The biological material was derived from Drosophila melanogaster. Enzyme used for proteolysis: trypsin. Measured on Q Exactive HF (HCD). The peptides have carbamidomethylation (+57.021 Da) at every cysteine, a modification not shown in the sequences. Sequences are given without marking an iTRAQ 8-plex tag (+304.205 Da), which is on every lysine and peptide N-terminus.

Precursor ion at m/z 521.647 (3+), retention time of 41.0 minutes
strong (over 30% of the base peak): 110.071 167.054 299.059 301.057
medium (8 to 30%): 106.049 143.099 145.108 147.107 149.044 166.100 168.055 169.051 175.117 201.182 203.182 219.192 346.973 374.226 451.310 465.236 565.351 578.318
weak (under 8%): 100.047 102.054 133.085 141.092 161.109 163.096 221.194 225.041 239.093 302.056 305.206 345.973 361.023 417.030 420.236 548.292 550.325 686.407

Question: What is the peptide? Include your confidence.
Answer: CLHGLLNK (0.90)

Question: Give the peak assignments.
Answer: imm. H = 110.071 | y1 = 451.310 | b1 = 465.236 | b7-17(2+) = 548.292 | a2 = 550.325 | y2 = 565.351 | b2 = 578.318

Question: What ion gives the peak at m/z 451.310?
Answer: Identity of m/z 451.310: y1 - the last residue (K), charge 1+.